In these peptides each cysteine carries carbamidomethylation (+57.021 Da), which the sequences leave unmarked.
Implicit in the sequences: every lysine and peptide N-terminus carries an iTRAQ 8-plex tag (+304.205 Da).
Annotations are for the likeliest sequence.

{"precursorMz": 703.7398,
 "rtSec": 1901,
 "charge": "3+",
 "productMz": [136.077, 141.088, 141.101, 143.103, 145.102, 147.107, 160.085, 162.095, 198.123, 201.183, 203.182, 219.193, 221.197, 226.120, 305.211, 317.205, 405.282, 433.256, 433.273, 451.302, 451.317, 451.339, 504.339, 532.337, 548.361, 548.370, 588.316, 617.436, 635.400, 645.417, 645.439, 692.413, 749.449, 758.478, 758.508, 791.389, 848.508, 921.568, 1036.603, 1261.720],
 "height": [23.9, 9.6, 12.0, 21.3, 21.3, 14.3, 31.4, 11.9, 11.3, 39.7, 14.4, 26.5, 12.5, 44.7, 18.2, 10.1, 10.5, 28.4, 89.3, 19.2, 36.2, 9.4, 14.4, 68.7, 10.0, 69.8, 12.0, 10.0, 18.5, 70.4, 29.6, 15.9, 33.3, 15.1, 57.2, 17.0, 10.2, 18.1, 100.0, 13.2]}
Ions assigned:
451.317 y1
548.370 y2
635.400 y3
749.449 y4
848.508 y5
433.273 b1
532.337 b2
645.417 b3
758.508 b4
921.568 b5
1036.603 b6
1261.720 b8
405.282 a1
504.339 a2
617.436 a3
198.123 PQ-CO internal
226.120 PQ internal
136.077 Y immonium
305.211 cleaved tag
Call: QVLLYDPQVNSPK [0.99]
Mods: only the fixed ones | Error: -5.5 ppm | Explained intensity: 65% | Bonds covered: 11 of 12 | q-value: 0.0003 | Species: Mus musculus | Measured neutral mass: 2108.198 Da | Stretches of unproven order: P7-Q8

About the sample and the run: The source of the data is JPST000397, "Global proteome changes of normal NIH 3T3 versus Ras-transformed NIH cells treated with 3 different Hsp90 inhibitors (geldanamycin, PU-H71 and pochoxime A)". The specimen is from Mus musculus. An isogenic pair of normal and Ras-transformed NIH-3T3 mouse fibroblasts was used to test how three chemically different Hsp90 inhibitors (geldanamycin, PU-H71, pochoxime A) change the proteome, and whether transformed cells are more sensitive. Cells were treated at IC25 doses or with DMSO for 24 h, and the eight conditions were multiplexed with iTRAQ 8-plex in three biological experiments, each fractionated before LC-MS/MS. Experimental condition: material: cultured fibroblast cells; time: 24 h treatment; medium: DMEM with 10% fetal bovine serum; mixed in run: normal NIH-3T3 and Ras-transformed NIH-3T3 cells treated with vehicle (DMSO), geldanamycin, PU-H71 or pochoxime A. Proteins were subjected to digestion with trypsin. Acquisition was done on TripleTOF 5600.